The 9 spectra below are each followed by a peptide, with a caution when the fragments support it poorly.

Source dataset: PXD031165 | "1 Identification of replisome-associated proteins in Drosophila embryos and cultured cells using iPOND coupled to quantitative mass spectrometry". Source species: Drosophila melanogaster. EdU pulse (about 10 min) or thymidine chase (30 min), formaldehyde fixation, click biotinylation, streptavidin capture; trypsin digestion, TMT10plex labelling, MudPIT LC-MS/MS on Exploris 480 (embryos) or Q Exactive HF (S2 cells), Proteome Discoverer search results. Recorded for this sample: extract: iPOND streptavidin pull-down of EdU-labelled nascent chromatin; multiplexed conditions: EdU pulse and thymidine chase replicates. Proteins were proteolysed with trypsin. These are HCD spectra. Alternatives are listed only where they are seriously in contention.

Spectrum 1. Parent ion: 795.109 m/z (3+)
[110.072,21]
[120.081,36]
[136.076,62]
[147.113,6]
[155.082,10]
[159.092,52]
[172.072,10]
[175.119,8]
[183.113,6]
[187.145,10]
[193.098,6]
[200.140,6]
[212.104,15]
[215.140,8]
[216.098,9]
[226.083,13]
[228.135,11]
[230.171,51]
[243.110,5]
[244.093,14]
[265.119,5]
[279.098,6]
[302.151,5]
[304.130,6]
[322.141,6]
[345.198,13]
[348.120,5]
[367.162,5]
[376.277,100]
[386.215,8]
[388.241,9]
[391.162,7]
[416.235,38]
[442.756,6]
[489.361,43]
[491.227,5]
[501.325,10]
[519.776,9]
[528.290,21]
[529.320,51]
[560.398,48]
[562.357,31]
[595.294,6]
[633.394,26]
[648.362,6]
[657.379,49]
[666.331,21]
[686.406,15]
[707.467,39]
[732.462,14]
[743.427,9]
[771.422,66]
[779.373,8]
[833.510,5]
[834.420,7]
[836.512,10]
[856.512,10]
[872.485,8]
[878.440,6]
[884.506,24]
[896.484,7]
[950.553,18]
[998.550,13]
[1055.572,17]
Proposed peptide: [TMT6plex]-DAIQNLNGYTLNEFAIK[TMT6plex] selected as M+1 (confidence 0.99)
Modifications: a TMT 6/10/11-plex tag on the N-terminus and a TMT 6/10/11-plex tag on K17
Intensity explained: 70%
Bonds covered: 14 of 16
Observed mass: 2382.305 Da (M+1 peak)
Order taken from the database: Y9-L11
Ion assignments:
imm. F 120.08
imm. Y 136.08
int. NG 172.07
int. TL-CO 187.15
int. NL-CO 200.14
int. TL 215.14
int. NE-CO 216.10
int. NE-H2O 226.08
int. NL 228.14
tag ion 230.17
int. QN 243.11
int. NE 244.09
int. YT 265.12
int. GYT-H2O 304.13
int. GYT 322.14
b1 345.20
y1 376.28
a2 388.24
int. NEF 391.16
b2 416.24
y2 489.36
a3 501.33
b3 529.32
y3 560.40
b4 657.38
y4 707.47
a5 743.43
b5 771.42
y5 836.51
a6 856.51
b6 884.51
y6 950.55
b7 998.55
b8 1055.57

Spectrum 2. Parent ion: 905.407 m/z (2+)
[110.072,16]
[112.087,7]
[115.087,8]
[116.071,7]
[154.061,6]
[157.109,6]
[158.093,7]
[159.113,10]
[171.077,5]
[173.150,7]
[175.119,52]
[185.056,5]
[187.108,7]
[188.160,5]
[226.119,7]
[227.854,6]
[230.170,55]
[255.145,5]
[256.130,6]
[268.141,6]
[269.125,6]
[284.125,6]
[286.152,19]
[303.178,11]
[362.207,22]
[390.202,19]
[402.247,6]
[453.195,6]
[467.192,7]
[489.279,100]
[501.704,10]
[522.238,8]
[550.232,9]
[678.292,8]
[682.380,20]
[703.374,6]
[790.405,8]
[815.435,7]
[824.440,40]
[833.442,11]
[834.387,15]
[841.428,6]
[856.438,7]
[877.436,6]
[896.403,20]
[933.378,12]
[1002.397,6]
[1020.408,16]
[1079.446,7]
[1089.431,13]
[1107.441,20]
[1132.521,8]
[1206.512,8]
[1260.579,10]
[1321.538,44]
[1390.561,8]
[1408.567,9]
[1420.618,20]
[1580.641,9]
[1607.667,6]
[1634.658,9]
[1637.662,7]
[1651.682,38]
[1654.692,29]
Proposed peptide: [TMT6plex]-C[Carbamidomethyl]C[Carbamidomethyl]QD[Dehydrated]GTSSVDSVQR (confidence 0.75); or [TMT6plex]-C[Carbamidomethyl]C[Carbamidomethyl]QDGT[Dehydrated]SSVDSVQR (confidence 0.15)
Too few site-determining ions to place the modification firmly.
Observed mass: 1808.799 Da
Ion assignments, assuming the first:
imm. R-NH3 112.09
y1-H2O 157.11
y1-NH3 158.09
int. SV-CO 159.11
y1 175.12
int. SV 187.11
tag ion 230.17
y2-NH3 286.15
y2 303.18
a1 362.21
b1 390.20
y3 402.25
y4 489.28
a2 522.24
b2 550.23
b3 678.29
y6 703.37
y7 790.41
y8 877.44
prec-H2O^2 896.40
b6 933.38
b7-H2O 1002.40
b7 1020.41
a8 1079.45
b8-H2O 1089.43
b8 1107.44
y11 1132.52
b9 1206.51
y12 1260.58
b10 1321.54
b11-H2O 1390.56
b11 1408.57
y13 1420.62

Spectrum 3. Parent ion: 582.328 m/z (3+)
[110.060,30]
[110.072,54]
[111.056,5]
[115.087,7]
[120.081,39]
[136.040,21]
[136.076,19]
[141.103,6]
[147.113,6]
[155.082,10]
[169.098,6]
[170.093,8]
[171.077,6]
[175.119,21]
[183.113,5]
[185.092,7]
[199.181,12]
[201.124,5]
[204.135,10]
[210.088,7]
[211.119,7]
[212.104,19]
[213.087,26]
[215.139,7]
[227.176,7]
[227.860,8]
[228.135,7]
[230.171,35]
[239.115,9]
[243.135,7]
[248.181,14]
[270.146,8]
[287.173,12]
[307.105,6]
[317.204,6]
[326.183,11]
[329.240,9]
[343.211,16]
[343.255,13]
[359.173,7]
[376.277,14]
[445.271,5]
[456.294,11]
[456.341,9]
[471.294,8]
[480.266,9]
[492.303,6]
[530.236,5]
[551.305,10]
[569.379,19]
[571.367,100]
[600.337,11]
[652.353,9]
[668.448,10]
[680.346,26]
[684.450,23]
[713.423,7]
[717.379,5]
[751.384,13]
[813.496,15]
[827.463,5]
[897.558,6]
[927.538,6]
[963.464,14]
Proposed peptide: [TMT6plex]-SYAEAPDIVLLPAR selected as M+1 (confidence 0.90)
Modifications: a TMT 6/10/11-plex tag on the N-terminus
Intensity explained: 27%
Bonds covered: 11 of 13
Observed mass: 1743.962 Da (M+1 peak)
Order taken from the database: P6-D7, P12-A13
Ion assignments:
imm. Y 136.08
y1 175.12
tag ion 230.17
b1 317.20
y3-NH3 326.18
y3 343.21
y4 456.29
b2 480.27
b3 551.31
y5 569.38
a4 652.35
y6 668.45
b4 680.35
b5 751.38
b7 963.46

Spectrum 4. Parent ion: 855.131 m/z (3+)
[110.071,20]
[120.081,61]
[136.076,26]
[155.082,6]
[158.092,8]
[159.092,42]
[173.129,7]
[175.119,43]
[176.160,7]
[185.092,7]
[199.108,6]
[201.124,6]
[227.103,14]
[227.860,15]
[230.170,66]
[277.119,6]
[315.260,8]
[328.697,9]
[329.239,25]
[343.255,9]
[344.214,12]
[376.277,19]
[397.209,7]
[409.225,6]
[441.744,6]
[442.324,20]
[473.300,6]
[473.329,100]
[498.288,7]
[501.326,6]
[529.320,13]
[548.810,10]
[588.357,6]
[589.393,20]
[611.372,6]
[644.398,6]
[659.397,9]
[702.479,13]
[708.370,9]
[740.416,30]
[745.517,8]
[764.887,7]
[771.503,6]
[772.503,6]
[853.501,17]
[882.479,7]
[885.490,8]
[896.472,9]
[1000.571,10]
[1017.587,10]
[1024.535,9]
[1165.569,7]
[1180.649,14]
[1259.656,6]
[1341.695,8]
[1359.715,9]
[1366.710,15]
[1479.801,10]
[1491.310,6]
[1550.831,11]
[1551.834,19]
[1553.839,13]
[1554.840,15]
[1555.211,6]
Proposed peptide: [TMT6plex]-NPGLELFEETWSGTLADPK[TMT6plex] selected as M+1 (confidence 0.90)
Modifications: a TMT 6/10/11-plex tag on the N-terminus and a TMT 6/10/11-plex tag on K19
Intensity explained: 47%
Bonds covered: 12 of 18
Observed mass: 2562.371 Da (M+1 peak)
Order taken from the database: P2-G3, E8-T10, S12-L15
Ion assignments:
imm. F 120.08
imm. W 159.09
tag ion 230.17
b1 344.21
y1 376.28
int. PGLE 397.21
y2 473.33
b3 498.29
y3 588.36
b4 611.37
y4 659.40
y11-H2O^2 708.37
b5 740.42
b6 853.50
b7 1000.57
y8 1017.59
y16-NH3^2 1024.54
b10-H2O 1341.70
b10 1359.72

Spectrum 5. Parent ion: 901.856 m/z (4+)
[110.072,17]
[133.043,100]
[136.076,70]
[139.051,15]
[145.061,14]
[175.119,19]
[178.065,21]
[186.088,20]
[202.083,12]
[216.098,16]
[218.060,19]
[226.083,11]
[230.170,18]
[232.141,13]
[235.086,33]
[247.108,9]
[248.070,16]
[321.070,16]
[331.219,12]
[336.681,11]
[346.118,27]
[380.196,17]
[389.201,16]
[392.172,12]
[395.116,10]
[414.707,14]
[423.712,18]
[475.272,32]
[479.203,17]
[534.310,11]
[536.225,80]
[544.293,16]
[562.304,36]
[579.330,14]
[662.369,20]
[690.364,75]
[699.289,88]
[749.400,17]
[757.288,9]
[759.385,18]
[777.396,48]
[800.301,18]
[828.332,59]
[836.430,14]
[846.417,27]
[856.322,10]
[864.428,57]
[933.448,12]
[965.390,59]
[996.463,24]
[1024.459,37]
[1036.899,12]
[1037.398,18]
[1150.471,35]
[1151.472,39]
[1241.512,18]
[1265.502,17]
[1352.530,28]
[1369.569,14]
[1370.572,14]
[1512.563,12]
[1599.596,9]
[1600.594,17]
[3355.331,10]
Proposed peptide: [TMT6plex]-TGSSQSSC[Carbamidomethyl]C[Carbamidomethyl]GQYGSGGSQSC[Carbamidomethyl]SN[Deamidated]GQHEYGSC[Carbamidomethyl]GR (confidence 0.98)
Modifications: a TMT 6/10/11-plex tag on the N-terminus, carbamidomethylation on C8, carbamidomethylation on C9, carbamidomethylation on C20, deamidation on N22 and carbamidomethylation on C30
Intensity explained: 86%
Bonds covered: 23 of 31
Observed mass: 3603.395 Da
Order taken from the database: G2-S3, C9-G10, G13-Q18, G23-Q24
Ion assignments:
imm. H 110.07
imm. C(cam) 133.04
imm. Y 136.08
int. GS 145.06
y1 175.12
int. GQ 186.09
int. GSG 202.08
int. SQ 216.10
int. C[Carbamidomethyl]G 218.06
tag ion 230.17
y2 232.14
int. SC[Carbamidomethyl] 248.07
int. C[Carbamidomethyl]C[Carbamidomethyl] 321.07
b1 331.22
int. C[Carbamidomethyl]GQ 346.12
y3 392.17
b3 475.27
y4 479.20
a4 534.31
y5 536.23
b4-H2O 544.29
b4 562.30
a5 662.37
b5 690.36
y6 699.29
a6 749.40
b6-H2O 759.39
b6 777.40
y14^2 800.30
y7 828.33
a7 836.43
b7-H2O 846.42
b7 864.43
y8 965.39
a8 996.46
b8 1024.46
y20^2 1036.90
y20^2 isotope 1037.40
y10 1150.47
y10 isotope 1151.47
b10 1241.51
y11 1265.50
y12 1352.53
b11 1369.57
b11 isotope 1370.57
y13 1512.56
y14 1599.60
y14 isotope 1600.59

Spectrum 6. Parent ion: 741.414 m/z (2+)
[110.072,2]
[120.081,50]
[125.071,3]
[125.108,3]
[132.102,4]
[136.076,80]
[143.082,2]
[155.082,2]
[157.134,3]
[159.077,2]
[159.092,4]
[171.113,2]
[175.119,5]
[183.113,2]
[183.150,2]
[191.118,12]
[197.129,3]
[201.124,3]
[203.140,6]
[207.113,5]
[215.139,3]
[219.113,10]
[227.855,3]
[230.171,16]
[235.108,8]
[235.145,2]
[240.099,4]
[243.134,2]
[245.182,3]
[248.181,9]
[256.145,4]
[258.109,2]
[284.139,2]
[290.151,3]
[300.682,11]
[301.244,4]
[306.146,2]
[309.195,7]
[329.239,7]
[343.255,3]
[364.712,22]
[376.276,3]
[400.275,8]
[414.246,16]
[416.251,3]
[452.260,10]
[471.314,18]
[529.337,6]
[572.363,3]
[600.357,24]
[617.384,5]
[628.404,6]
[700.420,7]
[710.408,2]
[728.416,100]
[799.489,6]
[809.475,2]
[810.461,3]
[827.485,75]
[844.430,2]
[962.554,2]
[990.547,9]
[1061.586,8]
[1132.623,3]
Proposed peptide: [TMT6plex]-VAAEQVYAAFAL (confidence 0.99)
Modifications: a TMT 6/10/11-plex tag on the N-terminus
Intensity explained: 76%
Bonds covered: 11 of 11
Observed mass: 1480.813 Da
Termini: one end was not made by the enzyme
Order taken from the database: none
Ion assignments:
imm. F 120.08
y1 132.10
imm. Y 136.08
int. AA 143.08
int. AF-CO 191.12
y2 203.14
int. YA-CO 207.11
int. AF 219.11
tag ion 230.17
int. YA 235.11
int. EQ-H2O 240.10
int. EQ 258.11
int. AAF 290.15
a1 301.24
int. YAA 306.15
b1 329.24
b2 400.28
b3 471.31
a4 572.36
b4 600.36
a5 700.42
b5-H2O 710.41
b5 728.42
a6 799.49
b6-H2O 809.48
b6-NH3 810.46
b6 827.49
a7 962.55
b7 990.55
b8 1061.59
b9 1132.62

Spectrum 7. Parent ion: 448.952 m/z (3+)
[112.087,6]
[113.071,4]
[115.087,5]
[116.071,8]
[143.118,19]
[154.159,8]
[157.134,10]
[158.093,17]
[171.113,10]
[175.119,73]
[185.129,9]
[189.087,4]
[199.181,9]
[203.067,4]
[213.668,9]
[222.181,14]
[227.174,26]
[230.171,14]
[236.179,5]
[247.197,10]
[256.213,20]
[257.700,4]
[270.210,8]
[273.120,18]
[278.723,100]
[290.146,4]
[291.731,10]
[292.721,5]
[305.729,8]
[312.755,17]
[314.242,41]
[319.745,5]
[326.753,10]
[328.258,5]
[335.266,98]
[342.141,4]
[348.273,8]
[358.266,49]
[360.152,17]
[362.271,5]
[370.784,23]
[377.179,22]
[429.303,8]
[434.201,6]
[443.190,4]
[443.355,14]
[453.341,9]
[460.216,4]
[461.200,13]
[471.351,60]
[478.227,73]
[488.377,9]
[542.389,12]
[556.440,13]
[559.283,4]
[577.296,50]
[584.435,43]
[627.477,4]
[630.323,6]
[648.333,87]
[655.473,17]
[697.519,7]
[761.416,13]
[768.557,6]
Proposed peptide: [TMT6plex]-KLLIAVTSDR (confidence 0.70); or K[TMT6plex]LLIAVTSDR (confidence 0.25)
Too few site-determining ions to place the modification firmly.
Observed mass: 1343.834 Da
Ion assignments, assuming the first:
imm. R-NH3 112.09
int. AV-CO 143.12
int. IA-CO 157.13
y1-NH3 158.09
int. AV 171.11
y1 175.12
int. IA 185.13
int. TS 189.09
int. SD 203.07
b2-H2O^2 227.17
tag ion 230.17
b2^2 236.18
y2-NH3 273.12
y2 290.15
b3^2 292.72
b1 358.27
y3-NH3 360.15
y3 377.18
a2 443.36
b2-H2O 453.34
y4-H2O 460.22
y4-NH3 461.20
b2 471.35
y4 478.23
a3 556.44
y5-H2O 559.28
y5 577.30
b3 584.44
y6-H2O 630.32
y6 648.33
b4 697.52
y7 761.42
b5 768.56

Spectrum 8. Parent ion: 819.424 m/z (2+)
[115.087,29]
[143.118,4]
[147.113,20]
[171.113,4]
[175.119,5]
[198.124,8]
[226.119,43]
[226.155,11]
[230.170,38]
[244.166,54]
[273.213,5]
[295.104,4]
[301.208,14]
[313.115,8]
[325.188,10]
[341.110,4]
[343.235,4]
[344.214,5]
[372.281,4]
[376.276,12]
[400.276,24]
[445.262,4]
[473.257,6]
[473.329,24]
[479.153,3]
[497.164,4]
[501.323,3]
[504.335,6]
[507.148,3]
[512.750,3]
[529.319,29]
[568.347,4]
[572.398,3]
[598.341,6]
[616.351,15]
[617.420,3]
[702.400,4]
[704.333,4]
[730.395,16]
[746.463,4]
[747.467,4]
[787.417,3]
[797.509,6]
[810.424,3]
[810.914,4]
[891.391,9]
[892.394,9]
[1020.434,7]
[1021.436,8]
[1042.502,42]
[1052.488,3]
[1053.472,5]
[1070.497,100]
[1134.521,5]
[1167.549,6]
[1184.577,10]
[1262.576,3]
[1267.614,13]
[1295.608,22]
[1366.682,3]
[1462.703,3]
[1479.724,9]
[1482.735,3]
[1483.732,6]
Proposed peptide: [TMT6plex]-NESSEDEIQK[TMT6plex] selected as M+1 (confidence 0.65)
Observed mass: 1636.833 Da (M+1 peak)
Ion assignments:
tag ion 230.17
b1 344.21
y1 376.28
a2 445.26
b2 473.26
y2 504.34
y3 617.42
y4 746.46
y4 isotope 747.47
b6 891.39
b6 isotope 892.39
b7 1020.43
b7 isotope 1021.44

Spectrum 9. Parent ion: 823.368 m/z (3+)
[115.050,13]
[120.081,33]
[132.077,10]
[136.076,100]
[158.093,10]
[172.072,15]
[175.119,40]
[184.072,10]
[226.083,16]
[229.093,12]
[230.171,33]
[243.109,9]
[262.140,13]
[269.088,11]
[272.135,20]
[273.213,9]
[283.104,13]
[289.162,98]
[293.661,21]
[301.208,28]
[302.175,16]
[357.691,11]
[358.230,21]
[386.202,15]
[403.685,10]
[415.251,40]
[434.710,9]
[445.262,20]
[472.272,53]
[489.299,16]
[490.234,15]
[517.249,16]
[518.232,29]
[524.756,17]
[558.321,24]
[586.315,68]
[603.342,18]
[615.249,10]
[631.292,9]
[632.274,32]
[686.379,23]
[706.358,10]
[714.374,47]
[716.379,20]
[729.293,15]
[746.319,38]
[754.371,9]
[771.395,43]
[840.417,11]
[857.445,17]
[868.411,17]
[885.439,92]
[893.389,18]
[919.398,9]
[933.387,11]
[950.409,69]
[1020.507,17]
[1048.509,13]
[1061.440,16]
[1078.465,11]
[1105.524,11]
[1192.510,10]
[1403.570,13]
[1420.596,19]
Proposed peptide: [TMT6plex]-AGGGNQGNYGGNNQGFNNGGN[Deamidated]NR (confidence 0.80); or [TMT6plex]-AGGGNQGNYGGNNQGFNN[Deamidated]GGNNR (confidence 0.20)
Too few site-determining ions to place the modification firmly.
Observed mass: 2467.082 Da
Ion assignments, assuming the first:
int. GG 115.05
imm. F 120.08
imm. Y 136.08
y1-NH3 158.09
int. GN 172.07
y1 175.12
int. NN 229.09
tag ion 230.17
int. NQ 243.11
y2-NH3 272.14
a1 273.21
y2 289.16
b1 301.21
b2 358.23
b3 415.25
b4 472.27
y5 518.23
a5 558.32
b5 586.32
y6-NH3 615.25
y6 632.27
a6 686.38
b6 714.37
y7-NH3 729.29
y7 746.32
b7-NH3 754.37
b7 771.40
a8 857.45
b8-NH3 868.41
b8 885.44
y8 893.39
y9-NH3 933.39
y9 950.41
a9 1020.51
b9 1048.51
y10-NH3 1061.44
y10 1078.47
b10 1105.52
y11 1192.51
y14-NH3 1403.57
y14 1420.60